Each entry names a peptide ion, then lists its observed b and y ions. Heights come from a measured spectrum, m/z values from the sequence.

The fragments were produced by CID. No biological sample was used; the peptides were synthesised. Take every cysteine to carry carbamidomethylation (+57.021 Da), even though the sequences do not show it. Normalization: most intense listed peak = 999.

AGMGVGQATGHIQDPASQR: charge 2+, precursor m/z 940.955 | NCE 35
303.178 4 y2
317.128 3 b4
390.210 30 y3
416.196 12 b5
461.247 6 y4
473.218 8 b6
484.224 4 b11(2+)
526.268 6 y9(2+)
554.778 3 y10(2+)
558.299 999 y5
601.276 9 b7
604.796 2 b13(2+)
605.302 15 y11(2+)
662.309 13 b14(2+)
672.313 26 b8
673.326 72 y6
704.850 17 y13(2+)
733.361 92 y14(2+)
773.361 15 b9
789.870 12 b17(2+)
801.385 138 y7
811.406 109 y16(2+)
830.383 19 b10
853.899 11 b18(2+)
876.926 83 y17(2+)
905.437 33 y18(2+)
914.469 144 y8
967.441 105 b11
1051.528 64 y9
1080.526 173 b12
1108.549 177 y10
1208.584 130 b13
1209.597 191 y11
1280.634 117 y12
1323.611 841 b14
1408.693 8 y13
1420.664 4 b15
1465.714 53 y14
1491.701 19 b16
1578.733 12 b17
1706.792 21 b18

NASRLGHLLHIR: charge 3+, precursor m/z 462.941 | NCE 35
175.119 55 y1
186.087 35 b2
213.135 53 y3(2+)
215.114 10 b4(2+)
269.677 46 y4(2+)
271.656 13 b5(2+)
273.119 4 b3
288.203 77 y2
300.167 28 b6(2+)
326.219 151 y5(2+)
368.696 532 b7(2+)
394.748 70 y6(2+)
423.259 96 y7(2+)
425.238 999 b8(2+)
425.262 999 y3
479.801 14 y8(2+)
481.780 170 b9(2+)
538.346 599 y4
542.305 25 b5
550.310 98 b10(2+)
557.851 49 y9(2+)
599.326 70 b6
601.367 854 y10(2+)
606.852 69 b11(2+)
636.886 272 y11(2+)
651.430 249 y5
736.385 183 b7
788.489 8 y6
845.510 2 y7
849.469 14 b8
958.594 1 y8
962.553 18 b9

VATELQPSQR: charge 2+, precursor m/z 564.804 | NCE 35
171.113 14 b2
175.119 14 y1
272.160 23 b3
303.178 10 y2
308.164 2 y5(2+)
364.706 9 y6(2+)
390.210 87 y3
401.203 46 b4
429.227 9 y7(2+)
479.751 287 y8(2+)
487.262 999 y4
514.287 182 b5
515.270 76 y9(2+)
615.321 384 y5
642.346 427 b6
728.405 196 y6
739.398 19 b7
826.430 8 b8
857.448 59 y7
954.489 23 b9
958.495 70 y8
1029.532 5 y9

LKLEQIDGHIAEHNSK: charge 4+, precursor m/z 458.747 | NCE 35
147.113 32 y1
178.139 3 b3(2+)
205.435 3 y5(3+)
229.114 15 y6(3+)
234.145 15 y2
242.186 142 b2
243.127 127 y4(2+)
266.808 8 y7(3+)
306.689 80 b5(2+)
307.648 10 y5(2+)
312.495 36 y8(3+)
331.502 338 y9(3+)
343.167 23 y6(2+)
345.526 23 b9(3+)
348.188 37 y3
355.270 43 b3
363.231 36 b6(2+)
369.844 73 y10(3+)
383.221 15 b10(3+)
399.709 66 y7(2+)
406.900 34 b11(3+)
407.539 125 y11(3+)
420.745 87 b7(2+)
449.256 343 b8(2+)
449.914 343 b12(3+)
450.225 338 y12(3+)
468.238 40 y8(2+)
484.313 34 b4
485.247 50 y4
493.239 20 y13(3+)
495.600 35 b13(3+)
496.749 285 y9(2+)
517.785 57 b9(2+)
530.934 652 y14(3+)
554.263 999 y10(2+)
562.625 51 b15(3+)
573.632 421 y15(3+)
609.846 14 b11(2+)
610.805 432 y11(2+)
612.372 190 b5
614.289 99 y5
674.834 189 y12(2+)
685.326 64 y6
725.456 13 b6
739.355 71 y13(2+)
795.897 8 y14(2+)
798.410 27 y7
840.483 51 b7
897.504 2 b8
935.469 1 y8
1107.518 2 y10

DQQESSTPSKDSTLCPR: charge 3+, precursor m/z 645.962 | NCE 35
244.093 115 b2
272.172 31 y2
273.147 12 y4(2+)
323.671 11 y5(2+)
367.187 3 y6(2+)
372.151 56 b3
424.700 3 y7(2+)
432.202 143 y3
488.748 21 y8(2+)
501.194 90 b4
532.264 11 y9(2+)
544.746 6 b10(2+)
545.286 184 y4
580.790 378 y10(2+)
588.226 42 b5
602.260 110 b11(2+)
631.314 131 y11(2+)
674.830 144 y12(2+)
675.258 144 b6
696.300 87 b13(2+)
718.346 381 y13(2+)
733.366 59 y6
752.842 85 b14(2+)
776.306 36 b7
782.867 499 y14(2+)
832.857 20 b15(2+)
846.896 999 y15(2+)
848.393 194 y7
873.358 4 b8
881.383 2 b16(2+)
960.391 11 b9
976.488 1 y8
1088.485 2 b10
1160.573 2 y10
1203.512 9 b11
1290.544 3 b12
1391.592 4 b13
1435.685 1 y13

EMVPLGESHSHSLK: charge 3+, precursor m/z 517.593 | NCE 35
147.113 1 y1
174.118 1 y3(2+)
260.197 1 y2
261.090 5 b2
286.164 1 y5(2+)
347.229 1 y3
354.693 1 y6(2+)
360.159 4 b3
398.209 379 y7(2+)
457.212 1 b4
462.730 4 y8(2+)
484.288 2 y4
491.241 83 y9(2+)
534.245 1 b10(2+)
547.783 18 y10(2+)
570.296 1 b5
571.320 1 y5
596.309 999 y11(2+)
627.317 1 b6
645.844 51 y12(2+)
646.290 51 b12(2+)
702.832 3 b13(2+)
708.379 1 y6
711.364 2 y13(2+)
756.360 1 b7
795.411 1 y7
843.392 1 b8
981.475 1 y9

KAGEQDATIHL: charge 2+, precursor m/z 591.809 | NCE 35
200.139 12 b2
257.161 3 b3
269.161 295 y2
277.668 1 y5(2+)
315.148 3 b6(2+)
335.182 1 y6(2+)
382.245 36 y3
386.203 32 b4
399.211 2 y7(2+)
401.190 3 b8(2+)
457.733 3 b9(2+)
463.733 1 y8(2+)
483.293 43 y4
492.243 2 y9(2+)
514.262 13 b5
526.262 999 b10(2+)
527.762 16 y10(2+)
554.330 143 y5
629.289 161 b6
669.357 36 y6
700.326 40 b7
797.415 50 y7
801.374 88 b8
914.458 915 b9
926.458 10 y8
983.479 107 y9
1051.517 9 b10
1054.516 180 y10

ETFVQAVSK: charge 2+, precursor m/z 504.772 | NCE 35
147.113 12 y1
202.629 1 y4(2+)
231.098 35 b2
234.145 328 y2
316.192 13 y6(2+)
333.213 112 y3
378.166 14 b3
389.727 156 y7(2+)
404.250 499 y4
440.250 7 y8(2+)
477.234 34 b4
532.309 999 y5
605.293 10 b5
631.377 207 y6
676.330 8 b6
775.398 34 b7
778.446 162 y7
862.430 7 b8
879.493 2 y8

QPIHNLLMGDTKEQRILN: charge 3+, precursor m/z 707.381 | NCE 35
226.119 19 b2
246.145 25 y2
258.169 7 y4(2+)
322.198 8 y5(2+)
339.203 17 b3
359.229 32 y3
386.719 13 y6(2+)
408.740 1 b7(2+)
450.767 134 y7(2+)
474.260 16 b8(2+)
476.262 39 b4
501.291 999 y8(2+)
515.330 60 y4
558.804 33 y9(2+)
560.284 13 b10(2+)
587.315 124 y10(2+)
590.305 47 b5
610.808 65 b11(2+)
643.389 217 y5
652.835 175 y11(2+)
674.856 110 b12(2+)
709.377 15 y12(2+)
739.377 15 b13(2+)
765.919 183 y13(2+)
772.431 369 y6
803.406 10 b14(2+)
816.473 157 b7
822.941 400 y14(2+)
881.457 23 b15(2+)
891.470 139 y15(2+)
900.526 111 y7
937.999 84 b16(2+)
948.012 539 y16(2+)
994.541 266 b17(2+)
996.538 31 y17(2+)
1001.574 38 y8
1004.535 23 b9
1116.601 13 y9
1119.562 20 b10
1173.622 53 y10
1220.609 6 b11
1304.663 12 y11
1417.747 1 y12

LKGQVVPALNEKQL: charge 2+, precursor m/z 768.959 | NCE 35
242.186 54 b2
260.160 20 y2
299.208 6 b3
388.255 35 y3
397.250 4 b8(2+)
408.235 1 y7(2+)
427.266 17 b4
453.792 1 b9(2+)
456.761 1 y8(2+)
506.295 2 y9(2+)
517.298 21 y4
526.335 100 b5
575.335 5 b11(2+)
625.403 610 b6
631.341 86 y5
639.382 49 b12(2+)
703.412 479 b13(2+)
712.417 110 y13(2+)
722.456 18 b7
744.425 53 y6
793.493 47 b8
815.462 23 y7
906.577 117 b9
912.515 999 y8
1011.583 231 y9
1020.620 51 b10
1110.652 70 y10
1149.663 108 b11
1238.710 13 y11
1277.758 154 b12
1295.732 179 y12
1405.816 1 b13
1423.827 1 y13

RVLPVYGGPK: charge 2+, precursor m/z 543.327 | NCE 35
244.166 311 y2
256.177 43 b2
261.140 1 y5(2+)
283.195 30 b5(2+)
301.187 197 y3
358.208 387 y4
359.200 55 y7(2+)
364.726 24 b6(2+)
369.261 260 b3
393.237 77 b7(2+)
415.742 6 y8(2+)
421.748 18 b8(2+)
465.276 4 y9(2+)
466.314 24 b4
470.274 30 b9(2+)
521.272 356 y5
565.382 366 b5
620.340 37 y6
717.393 462 y7
728.445 375 b6
785.467 304 b7
830.477 161 y8
842.488 999 b8
929.545 192 y9
939.541 23 b9

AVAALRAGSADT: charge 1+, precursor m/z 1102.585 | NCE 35
426.271 10 b5
450.183 1 y5
521.220 4 y6
582.372 31 b6
653.409 11 b7
677.321 7 y7
710.431 8 b8
790.405 8 y8
797.463 5 b9
861.442 10 y9
868.500 26 b10
932.480 6 y10
983.527 999 b11
1031.548 5 y11

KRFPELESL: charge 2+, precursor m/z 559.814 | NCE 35
219.134 267 y2
265.166 2 b4(2+)
285.203 95 b2
348.177 39 y3
386.229 124 b6(2+)
432.272 123 b3
450.751 908 b7(2+)
461.261 31 y4
494.267 999 b8(2+)
495.766 11 y8(2+)
529.325 45 b4
590.303 1 y5
658.367 335 b5
687.356 92 y6
771.451 434 b6
834.424 123 y7
900.494 537 b7
987.526 27 b8
990.525 78 y8